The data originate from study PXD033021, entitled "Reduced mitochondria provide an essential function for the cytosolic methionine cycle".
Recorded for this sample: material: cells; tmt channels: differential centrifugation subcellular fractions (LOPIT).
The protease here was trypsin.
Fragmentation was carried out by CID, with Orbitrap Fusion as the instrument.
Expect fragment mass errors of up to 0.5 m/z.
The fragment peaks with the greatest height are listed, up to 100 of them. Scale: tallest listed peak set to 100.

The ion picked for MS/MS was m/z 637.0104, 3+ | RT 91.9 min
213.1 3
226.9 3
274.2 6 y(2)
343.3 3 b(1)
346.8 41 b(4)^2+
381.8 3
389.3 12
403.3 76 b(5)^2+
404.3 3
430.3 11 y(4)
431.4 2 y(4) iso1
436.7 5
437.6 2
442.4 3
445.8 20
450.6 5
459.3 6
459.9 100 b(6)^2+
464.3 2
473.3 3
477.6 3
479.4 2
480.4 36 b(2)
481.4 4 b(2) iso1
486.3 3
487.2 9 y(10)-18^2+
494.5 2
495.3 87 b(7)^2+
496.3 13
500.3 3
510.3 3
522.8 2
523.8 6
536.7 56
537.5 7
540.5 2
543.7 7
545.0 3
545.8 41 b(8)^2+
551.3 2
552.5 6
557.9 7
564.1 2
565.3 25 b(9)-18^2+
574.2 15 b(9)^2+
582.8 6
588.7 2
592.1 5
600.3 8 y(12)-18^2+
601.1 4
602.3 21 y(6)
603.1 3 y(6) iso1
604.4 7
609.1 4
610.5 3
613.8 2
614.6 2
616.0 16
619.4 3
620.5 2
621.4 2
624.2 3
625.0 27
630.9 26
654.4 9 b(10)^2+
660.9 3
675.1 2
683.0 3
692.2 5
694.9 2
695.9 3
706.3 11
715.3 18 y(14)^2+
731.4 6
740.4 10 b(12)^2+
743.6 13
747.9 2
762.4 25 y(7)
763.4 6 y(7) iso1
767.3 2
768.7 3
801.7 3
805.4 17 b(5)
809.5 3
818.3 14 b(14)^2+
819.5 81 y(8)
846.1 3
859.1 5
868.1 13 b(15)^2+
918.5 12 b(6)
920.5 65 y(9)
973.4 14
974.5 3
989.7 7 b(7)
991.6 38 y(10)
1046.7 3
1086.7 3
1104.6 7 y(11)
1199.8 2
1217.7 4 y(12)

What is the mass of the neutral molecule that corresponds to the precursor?
A neutral mass of 1908.009 Da follows from (m/z − 1.00728) × 3.

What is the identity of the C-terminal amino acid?
Arginine, i.e. R.

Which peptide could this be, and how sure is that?
[TMT6plex]-LHPDLLATGC[Carbamidomethyl]GDGVVR
Assignment confidence: 99%

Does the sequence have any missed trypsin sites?
No.

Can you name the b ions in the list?
b1, b2, b4, b5, b6, b7, b8, b9, b10, b12, b14 and b15.

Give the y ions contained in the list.
y2, y4, y6, y7, y8, y9, y10, y11, y12 and y14.

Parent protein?
Vegetative incompatibility protein HET-E-1 (PAPYR_5770, A0ABQ8UKT9), residues 519 to 534.